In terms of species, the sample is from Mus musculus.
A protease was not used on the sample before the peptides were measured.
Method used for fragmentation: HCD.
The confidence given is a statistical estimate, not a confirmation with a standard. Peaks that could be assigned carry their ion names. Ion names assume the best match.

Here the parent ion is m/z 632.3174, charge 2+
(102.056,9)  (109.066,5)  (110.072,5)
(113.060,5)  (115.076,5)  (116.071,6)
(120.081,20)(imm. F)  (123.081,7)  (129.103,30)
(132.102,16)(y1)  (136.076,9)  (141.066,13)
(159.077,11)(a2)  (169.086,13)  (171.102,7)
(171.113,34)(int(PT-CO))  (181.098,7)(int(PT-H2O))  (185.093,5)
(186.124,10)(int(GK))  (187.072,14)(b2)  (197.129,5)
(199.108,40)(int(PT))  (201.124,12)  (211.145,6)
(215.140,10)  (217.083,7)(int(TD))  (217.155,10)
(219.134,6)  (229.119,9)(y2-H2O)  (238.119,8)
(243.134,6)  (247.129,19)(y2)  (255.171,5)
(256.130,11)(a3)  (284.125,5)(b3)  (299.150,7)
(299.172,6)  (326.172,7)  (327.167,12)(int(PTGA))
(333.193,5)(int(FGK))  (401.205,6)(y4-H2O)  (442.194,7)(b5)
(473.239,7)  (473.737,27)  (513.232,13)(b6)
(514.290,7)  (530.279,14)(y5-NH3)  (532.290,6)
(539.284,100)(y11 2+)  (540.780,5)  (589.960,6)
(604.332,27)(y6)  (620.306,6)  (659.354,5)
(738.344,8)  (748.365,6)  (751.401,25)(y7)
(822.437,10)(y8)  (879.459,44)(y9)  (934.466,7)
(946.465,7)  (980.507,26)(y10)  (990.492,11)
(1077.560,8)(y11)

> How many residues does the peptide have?
13 residues.

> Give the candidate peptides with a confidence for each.
ADPTGAFGKATDL (almost certain, 98%)

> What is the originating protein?
Peroxiredoxin-5, mitochondrial (Prdx5, P99029), residues 147 to 159.